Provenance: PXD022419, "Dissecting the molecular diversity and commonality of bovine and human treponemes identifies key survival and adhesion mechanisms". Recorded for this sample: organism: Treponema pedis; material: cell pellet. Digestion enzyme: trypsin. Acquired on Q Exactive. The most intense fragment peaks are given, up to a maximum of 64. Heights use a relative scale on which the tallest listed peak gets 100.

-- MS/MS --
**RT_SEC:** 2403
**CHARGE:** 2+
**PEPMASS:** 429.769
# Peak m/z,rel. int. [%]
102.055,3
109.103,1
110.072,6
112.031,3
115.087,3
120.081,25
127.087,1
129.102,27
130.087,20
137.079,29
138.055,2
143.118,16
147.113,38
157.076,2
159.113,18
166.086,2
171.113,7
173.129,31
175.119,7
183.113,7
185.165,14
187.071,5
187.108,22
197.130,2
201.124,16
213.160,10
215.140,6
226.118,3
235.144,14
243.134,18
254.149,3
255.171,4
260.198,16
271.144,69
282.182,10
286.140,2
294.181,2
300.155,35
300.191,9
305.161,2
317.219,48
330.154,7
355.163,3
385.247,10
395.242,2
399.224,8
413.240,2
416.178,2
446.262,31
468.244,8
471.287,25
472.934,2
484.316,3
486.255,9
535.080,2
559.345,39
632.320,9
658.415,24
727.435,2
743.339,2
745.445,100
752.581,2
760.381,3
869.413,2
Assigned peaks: y7 (745.45); y3 (317.22); y5 (559.35); y1 (147.11); int. LEG (300.16); y4 (446.26); a2 (173.13); y1-H2O (129.10); y6 (658.42); int. SV (187.11); y1-NH3 (130.09); int. LE (243.13); int. SV-CO (159.11); y2 (260.20); b2 (201.12); int. GI-CO (143.12); int. VL-CO (185.17); int. VL (213.16); b3-H2O (282.18); b3 (300.19); int. VLEG (399.22); b2-H2O (183.11); int. GI (171.11); int. LE-CO (215.14); int. EG (187.07); imm. E (102.06); y7-H2O (727.44); int. LEGI (413.24)
Match: ISVLEGIK (confidence 0.99)
Bond coverage: 7 of 7 | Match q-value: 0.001 | Order not fixed by the main ion series: none